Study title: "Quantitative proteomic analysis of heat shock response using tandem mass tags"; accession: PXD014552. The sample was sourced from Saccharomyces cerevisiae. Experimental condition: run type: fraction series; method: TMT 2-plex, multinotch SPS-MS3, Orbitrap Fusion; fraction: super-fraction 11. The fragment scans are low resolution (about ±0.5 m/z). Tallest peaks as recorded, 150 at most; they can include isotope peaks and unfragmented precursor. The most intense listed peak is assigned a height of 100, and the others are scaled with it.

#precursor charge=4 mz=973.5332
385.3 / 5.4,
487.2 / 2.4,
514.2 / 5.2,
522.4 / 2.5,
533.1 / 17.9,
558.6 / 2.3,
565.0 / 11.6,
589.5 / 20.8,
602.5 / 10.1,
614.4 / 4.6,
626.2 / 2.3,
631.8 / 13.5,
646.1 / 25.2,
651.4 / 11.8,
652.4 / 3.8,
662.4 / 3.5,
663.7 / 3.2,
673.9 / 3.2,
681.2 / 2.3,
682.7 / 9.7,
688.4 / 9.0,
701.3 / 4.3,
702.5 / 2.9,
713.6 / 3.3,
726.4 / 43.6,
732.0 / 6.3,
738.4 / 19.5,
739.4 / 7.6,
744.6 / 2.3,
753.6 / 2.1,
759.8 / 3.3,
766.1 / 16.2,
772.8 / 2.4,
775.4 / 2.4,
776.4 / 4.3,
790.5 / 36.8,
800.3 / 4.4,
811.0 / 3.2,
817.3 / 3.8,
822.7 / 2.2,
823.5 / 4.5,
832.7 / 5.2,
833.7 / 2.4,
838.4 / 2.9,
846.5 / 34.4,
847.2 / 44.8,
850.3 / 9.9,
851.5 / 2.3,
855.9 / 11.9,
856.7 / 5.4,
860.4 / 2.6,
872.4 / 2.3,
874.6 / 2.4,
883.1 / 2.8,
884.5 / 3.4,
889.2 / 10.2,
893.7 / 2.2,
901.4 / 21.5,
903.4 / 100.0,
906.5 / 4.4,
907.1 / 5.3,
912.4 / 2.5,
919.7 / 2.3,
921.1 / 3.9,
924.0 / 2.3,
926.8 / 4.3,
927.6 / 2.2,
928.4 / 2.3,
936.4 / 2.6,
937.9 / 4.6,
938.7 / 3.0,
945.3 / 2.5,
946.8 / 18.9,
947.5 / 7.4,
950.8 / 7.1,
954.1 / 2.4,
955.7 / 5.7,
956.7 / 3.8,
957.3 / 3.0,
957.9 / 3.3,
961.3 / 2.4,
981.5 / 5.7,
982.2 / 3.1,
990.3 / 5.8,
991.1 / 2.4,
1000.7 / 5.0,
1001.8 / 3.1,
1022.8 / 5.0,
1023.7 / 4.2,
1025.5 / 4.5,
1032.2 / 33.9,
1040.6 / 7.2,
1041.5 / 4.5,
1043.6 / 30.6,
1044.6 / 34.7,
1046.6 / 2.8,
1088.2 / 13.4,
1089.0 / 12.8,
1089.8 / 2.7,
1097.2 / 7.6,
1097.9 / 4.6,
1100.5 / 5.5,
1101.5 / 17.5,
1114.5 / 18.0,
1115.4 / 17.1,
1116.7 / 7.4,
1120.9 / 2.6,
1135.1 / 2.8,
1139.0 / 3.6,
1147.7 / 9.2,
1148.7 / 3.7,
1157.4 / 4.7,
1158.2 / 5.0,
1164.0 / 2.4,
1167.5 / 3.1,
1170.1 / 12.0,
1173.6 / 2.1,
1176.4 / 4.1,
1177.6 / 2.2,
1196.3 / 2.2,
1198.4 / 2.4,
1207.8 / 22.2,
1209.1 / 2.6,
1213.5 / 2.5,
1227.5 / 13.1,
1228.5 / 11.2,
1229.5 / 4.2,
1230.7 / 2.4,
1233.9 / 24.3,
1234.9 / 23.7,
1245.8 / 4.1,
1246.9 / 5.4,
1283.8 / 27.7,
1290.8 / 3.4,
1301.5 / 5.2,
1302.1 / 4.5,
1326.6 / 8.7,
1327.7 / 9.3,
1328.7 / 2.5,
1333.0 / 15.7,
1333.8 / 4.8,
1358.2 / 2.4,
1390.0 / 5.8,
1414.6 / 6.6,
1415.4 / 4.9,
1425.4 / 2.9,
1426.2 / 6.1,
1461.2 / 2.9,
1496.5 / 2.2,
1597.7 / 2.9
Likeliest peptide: [TMT6plex]-FTNK[TMT6plex]DIIC[Carbamidomethyl]QIISSTITGDVVLAAAYSHELPR
ID confidence: firm
Molecular formula: C168[13C]8H286N42[15N]2O52S; Monoisotopic mass: 3890.1018 Da; Precursor error: +0.5 ppm; Matched intensity: 39%; Measured neutral mass: 3890.104 Da; Residues the ladder does not order: F1-D5, Q9-I10, S13-I15, G17-D18, H27-E28, L29-R31
Interpreted peaks: 385.3 [y3] | 533.1 [b5²⁺] | 589.5 [b6²⁺] | 646.1 [b7²⁺] | 651.4 [y5] | 652.4 [y5+i] | 726.4 [b8²⁺] | 738.4 [y6] | 739.4 [y6+i] | 846.5 [b10²⁺] | 850.3 [y16²⁺] | 901.4 [y7] | 903.4 [b11²⁺] | 946.8 [b12²⁺] | 1043.6 [y9] | 1088.2 [b15-H2O²⁺] | 1114.5 [y10] | 1147.7 [b16²⁺] | 1227.5 [y11] | 1228.5 [y11+i] | 1233.9 [b18²⁺] | 1290.8 [b7] | 1326.6 [y12] | 1333.0 [b20²⁺]